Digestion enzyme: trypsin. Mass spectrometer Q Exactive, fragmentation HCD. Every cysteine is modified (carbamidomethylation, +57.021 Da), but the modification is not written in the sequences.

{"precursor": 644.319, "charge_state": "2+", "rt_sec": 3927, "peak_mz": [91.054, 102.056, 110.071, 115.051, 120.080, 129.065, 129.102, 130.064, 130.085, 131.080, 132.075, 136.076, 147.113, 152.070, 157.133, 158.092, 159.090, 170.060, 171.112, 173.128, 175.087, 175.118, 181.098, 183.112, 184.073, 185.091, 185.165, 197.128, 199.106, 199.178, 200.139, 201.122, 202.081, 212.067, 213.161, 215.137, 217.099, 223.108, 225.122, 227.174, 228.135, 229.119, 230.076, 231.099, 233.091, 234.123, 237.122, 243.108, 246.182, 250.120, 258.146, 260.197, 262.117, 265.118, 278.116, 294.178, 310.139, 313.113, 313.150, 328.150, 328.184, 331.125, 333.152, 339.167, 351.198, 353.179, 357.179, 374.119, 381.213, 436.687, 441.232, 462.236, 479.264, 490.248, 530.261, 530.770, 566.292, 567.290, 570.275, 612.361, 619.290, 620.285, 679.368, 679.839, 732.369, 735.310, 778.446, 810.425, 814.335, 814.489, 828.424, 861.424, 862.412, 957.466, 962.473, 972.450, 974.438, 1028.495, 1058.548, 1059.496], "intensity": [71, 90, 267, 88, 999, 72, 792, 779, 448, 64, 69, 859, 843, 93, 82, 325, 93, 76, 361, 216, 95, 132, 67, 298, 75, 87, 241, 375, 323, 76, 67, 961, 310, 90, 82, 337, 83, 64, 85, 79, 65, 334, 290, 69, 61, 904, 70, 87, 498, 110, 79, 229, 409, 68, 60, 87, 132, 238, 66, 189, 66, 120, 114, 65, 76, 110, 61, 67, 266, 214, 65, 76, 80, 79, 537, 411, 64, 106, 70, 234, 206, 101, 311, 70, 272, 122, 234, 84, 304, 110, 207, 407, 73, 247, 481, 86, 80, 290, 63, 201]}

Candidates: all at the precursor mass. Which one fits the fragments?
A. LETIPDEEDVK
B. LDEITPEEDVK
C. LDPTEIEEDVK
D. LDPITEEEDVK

The peptide is LDPTEIEEDVK (C). Tally of matched b and y ions: 4 for A, 6 for B, 9 for C and 7 for D.

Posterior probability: 99%
Fragment matches: 102.06 [Imm-E] | 129.10 [y1-H2O] | 130.09 [y1-NH3] | 147.11 [y1] | 201.12 [a2] | 229.12 [b2] | 246.18 [y2] | 310.14 [PTE-H2O internal] | 328.15 [PTE internal] | 374.12 [EED internal] | 441.23 [PTEI internal] | 490.25 [y4] | 530.26 [y9++] | 570.28 [PTEIE internal] | 619.29 [y5] | 732.37 [y6] | 861.42 [y7] | 962.47 [y8]